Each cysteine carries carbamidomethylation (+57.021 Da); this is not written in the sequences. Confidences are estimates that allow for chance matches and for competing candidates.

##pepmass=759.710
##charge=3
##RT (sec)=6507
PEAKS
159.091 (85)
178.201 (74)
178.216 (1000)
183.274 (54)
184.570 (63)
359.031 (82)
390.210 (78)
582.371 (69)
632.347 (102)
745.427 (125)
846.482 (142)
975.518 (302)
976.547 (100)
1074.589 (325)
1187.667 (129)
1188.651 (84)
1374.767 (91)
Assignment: GTGLDEAMEWLVETLK[+114.0429]SRQ (highly likely)
PTMs: a diglycine remnant of ubiquitin on K16
Formula: C97H157N27O34S
Calculated monoisotopic mass: 2276.1107 Da
Share of listed intensity explained: 44%
Cleavages seen: 7 of 18
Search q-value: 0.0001
Source protein: ADP-ribosylation factor-like protein 1 (ARL1, P40616)
Location: 163-181
Organism: Homo sapiens
Explained peaks: y3 +SRQ 390.210, y4 +K[+114.0429] 632.347, y5 +L 745.427, y6 +T 846.482, y7 +E 975.518, y8 +V 1074.589, y9 +L 1187.667, W immonium 159.091

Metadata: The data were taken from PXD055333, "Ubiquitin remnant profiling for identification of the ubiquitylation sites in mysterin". Species: Homo sapiens. Conditions of this sample: strain: HEK293T; material: cells; genotype: mysterin RING finger and RZ finger mutant (H4014N/H4509A) overexpression; extract: K-ε-GG ubiquitin remnant peptide enrichment. Digestion was done with trypsin. Instrument and fragmentation method: Orbitrap Fusion Lumos, HCD.